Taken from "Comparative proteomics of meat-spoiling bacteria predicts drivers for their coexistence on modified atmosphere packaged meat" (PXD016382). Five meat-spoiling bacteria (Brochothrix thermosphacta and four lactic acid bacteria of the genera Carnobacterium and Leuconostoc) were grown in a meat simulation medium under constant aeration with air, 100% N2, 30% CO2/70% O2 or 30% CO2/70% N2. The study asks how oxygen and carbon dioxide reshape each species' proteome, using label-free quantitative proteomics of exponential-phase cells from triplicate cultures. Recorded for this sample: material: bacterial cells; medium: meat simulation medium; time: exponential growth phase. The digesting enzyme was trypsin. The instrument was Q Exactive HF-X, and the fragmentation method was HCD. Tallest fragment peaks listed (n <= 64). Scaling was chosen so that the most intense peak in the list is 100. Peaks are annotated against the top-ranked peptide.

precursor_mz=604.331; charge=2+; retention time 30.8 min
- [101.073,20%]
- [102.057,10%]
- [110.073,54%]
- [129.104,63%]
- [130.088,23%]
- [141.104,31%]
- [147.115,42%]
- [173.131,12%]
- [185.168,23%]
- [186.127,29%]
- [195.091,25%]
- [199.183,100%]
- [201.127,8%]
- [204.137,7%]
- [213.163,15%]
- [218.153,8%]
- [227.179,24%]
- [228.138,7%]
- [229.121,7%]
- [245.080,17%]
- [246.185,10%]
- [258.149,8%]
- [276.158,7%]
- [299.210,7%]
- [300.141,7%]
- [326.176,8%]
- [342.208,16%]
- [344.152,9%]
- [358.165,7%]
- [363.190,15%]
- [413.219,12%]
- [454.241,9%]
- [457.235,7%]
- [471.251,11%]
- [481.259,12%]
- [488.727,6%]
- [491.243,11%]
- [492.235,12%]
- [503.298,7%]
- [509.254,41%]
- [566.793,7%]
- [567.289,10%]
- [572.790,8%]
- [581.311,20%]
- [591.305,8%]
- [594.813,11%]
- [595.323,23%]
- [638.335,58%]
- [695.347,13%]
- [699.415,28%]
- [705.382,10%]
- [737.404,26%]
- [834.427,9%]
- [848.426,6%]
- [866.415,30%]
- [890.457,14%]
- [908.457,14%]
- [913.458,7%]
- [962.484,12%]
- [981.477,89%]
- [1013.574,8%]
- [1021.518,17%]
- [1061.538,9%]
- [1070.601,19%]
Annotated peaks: 147.115 [y1 +K], 276.158 [y2 +E], 413.219 [y3 +H], 581.311 [y5 +PA], 638.335 [y6 +G], 737.404 [y7 +V], 981.477 [y9 +DE], 491.243 [y9²⁺], 227.179 [b2 +LI], 342.208 [b3 +D], 471.251 [b4 +E], 1061.538 [b10], 129.104 [y1-H2O], 130.088 [y1-NH3], 258.149 [y2-H2O], 199.183 [a2], 595.323 [precursor-H2O²⁺], 201.127 [ID-CO internal], 229.121 [ID internal], 245.080 [DE internal], 344.152 [DEV internal], 358.165 [IDE internal], 457.235 [IDEV internal], 102.057 [E immonium], 110.073 [H immonium]
Candidate peptides:
1. LIDEVGPAHEK	98%
Chemical formula: C53H86N14O18
Calculated monoisotopic mass: 1206.6245 Da
Bond coverage: 8 of 10
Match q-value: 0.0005
Stretches of unproven order: P7-A8